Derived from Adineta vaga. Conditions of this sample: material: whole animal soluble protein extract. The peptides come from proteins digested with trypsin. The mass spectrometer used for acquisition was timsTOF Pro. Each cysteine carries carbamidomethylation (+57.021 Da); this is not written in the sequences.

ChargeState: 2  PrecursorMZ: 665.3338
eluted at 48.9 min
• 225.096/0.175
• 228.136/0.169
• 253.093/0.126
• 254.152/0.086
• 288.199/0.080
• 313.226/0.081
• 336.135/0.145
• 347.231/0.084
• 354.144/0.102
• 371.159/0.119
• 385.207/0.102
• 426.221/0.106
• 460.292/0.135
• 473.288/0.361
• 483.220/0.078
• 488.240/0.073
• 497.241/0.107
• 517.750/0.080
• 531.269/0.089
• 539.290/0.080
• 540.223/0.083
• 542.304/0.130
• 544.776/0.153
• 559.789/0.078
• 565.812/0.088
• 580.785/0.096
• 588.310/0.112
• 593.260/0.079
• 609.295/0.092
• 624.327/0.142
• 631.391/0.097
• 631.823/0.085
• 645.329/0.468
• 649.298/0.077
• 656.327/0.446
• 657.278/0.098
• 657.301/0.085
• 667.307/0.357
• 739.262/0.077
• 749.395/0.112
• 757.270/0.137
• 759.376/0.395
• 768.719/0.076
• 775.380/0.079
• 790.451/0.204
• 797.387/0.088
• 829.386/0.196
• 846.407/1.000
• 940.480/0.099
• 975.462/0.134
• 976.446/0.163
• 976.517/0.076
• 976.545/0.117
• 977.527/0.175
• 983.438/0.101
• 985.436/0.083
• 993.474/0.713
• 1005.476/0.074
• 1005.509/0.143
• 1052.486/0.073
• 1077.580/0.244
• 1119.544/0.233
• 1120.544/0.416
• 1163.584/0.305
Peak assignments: y3 +LSK (347.231) | y7 (790.451) | y8 +W (976.517) | y9 +T (1077.580) | y9++ (539.290) | b2 +DH (253.093) | b3 +T (354.144) | b4 +W (540.223) | b6 +GC (757.270) | b8 +II (983.438) | b3-H2O (336.135) | b6-H2O (739.262) | b8-H2O++ (483.220) | a2 (225.096) | prec-H2O++ (656.327)
Best hit: DHTWGCIILSK, 98%
Formula: C59H92N16O17S
Neutral mass: 1328.653 Da
Residues the ladder does not order: D1-H2, G5-C6, L9-K11